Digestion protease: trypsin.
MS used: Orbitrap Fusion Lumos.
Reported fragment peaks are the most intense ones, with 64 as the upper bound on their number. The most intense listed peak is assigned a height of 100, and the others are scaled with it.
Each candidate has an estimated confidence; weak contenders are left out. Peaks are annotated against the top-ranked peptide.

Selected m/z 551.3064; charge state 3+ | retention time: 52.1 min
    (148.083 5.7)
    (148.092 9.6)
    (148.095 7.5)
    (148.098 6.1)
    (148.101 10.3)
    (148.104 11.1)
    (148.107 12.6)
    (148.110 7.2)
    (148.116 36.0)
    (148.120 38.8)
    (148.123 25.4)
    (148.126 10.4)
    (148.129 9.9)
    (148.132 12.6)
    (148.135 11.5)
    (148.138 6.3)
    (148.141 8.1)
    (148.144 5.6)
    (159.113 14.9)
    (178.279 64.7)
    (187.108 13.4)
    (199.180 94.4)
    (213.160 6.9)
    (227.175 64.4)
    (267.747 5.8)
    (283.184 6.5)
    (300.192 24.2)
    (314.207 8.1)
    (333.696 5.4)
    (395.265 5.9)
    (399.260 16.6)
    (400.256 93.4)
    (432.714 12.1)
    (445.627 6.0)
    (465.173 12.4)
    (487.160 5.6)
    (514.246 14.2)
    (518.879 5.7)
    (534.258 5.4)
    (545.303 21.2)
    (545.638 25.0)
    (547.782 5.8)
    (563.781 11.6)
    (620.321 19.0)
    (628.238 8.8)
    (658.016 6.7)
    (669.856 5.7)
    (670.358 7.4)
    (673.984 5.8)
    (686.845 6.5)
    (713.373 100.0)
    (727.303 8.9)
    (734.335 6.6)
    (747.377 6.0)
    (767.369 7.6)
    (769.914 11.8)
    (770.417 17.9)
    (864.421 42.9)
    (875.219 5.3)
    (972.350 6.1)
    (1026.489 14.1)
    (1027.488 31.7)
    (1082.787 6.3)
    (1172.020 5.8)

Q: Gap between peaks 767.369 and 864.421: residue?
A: It works out to 97.052, which fits proline (P) (residue mass 97.053).

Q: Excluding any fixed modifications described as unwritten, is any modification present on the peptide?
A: No, nothing to report.

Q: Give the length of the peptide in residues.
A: 15 amino acid residues.

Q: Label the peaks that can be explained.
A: int(SV-CO) 159.113 | int(SV) 187.108 | a2 199.180 | int(VL) 213.160 | b2 227.175 | int(LSV) 300.192 | b3 314.207 | b4-H2O 395.265 | int(SVLV) 399.260 | y4 400.256 | y8²⁺ 432.714 | int(PHDD) 465.173 | y9²⁺ 514.246 | precursor-H2O³⁺ 545.303 | precursor-H2O³⁺ 13C 545.638 | y10²⁺ 563.781 | y11²⁺ 620.321 | y12²⁺ 669.856 | y12²⁺ 13C 670.358 | y13²⁺ 713.373 | y7 767.369 | y14²⁺ 769.914 | y14²⁺ 13C 770.417 | y8 864.421 | y9 1027.488

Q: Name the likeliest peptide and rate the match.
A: ILSVLVYPHDDPGVK (confidence 99%)

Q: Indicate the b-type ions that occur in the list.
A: b2 and b3.